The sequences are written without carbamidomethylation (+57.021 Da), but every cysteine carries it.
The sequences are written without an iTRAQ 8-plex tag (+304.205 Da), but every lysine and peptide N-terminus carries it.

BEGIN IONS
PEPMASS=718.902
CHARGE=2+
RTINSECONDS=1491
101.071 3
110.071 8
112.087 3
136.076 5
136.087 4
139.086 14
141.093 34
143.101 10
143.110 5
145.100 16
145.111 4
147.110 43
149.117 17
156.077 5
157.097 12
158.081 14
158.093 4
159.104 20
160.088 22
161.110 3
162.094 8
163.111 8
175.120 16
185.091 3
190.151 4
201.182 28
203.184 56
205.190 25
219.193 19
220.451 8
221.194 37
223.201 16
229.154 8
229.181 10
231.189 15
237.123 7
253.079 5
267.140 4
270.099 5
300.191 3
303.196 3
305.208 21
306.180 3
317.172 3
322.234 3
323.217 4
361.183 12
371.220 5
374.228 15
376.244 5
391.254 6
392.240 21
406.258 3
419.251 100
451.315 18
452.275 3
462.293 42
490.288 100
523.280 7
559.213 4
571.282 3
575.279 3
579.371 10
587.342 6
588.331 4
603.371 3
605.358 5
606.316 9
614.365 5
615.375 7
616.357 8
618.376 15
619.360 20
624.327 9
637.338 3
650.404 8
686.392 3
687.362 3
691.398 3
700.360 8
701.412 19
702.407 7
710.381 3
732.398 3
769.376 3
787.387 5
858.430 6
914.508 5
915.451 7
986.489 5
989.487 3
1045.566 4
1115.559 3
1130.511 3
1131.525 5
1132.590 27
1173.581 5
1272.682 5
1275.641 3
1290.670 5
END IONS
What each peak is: y_1 = 451.315, y_3 = 579.371, y_4 = 650.404, y_6 = 914.508, y_7 = 1045.566, b_1 = 392.240, b_2 = 523.280, b_3 = 624.327, b_4 = 787.387, b_5 = 858.430, b_6 = 915.451, b_7 = 986.489, b_3-H2O = 606.316, b_4-H2O = 769.376, prec-NH3++ = 710.381, Y immonium = 136.076, whole tag = 305.208
Proposed sequence: SMTYAGAK
Match confidence: good
Chemical formula: C49[13C]14H105N15[15N]2O18S | Theoretical neutral mass: 1435.7955 Da | Share of listed intensity explained: 12% | Bonds covered: 7 of 7 | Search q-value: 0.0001 | Observed mass: 1435.789 Da | Specificity: one end was not made by the enzyme | Residues the ladder does not order: none

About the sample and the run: Sample species: Penaeus vannamei. Enzymatic digestion was performed using trypsin. Which instrument? Q Exactive HF.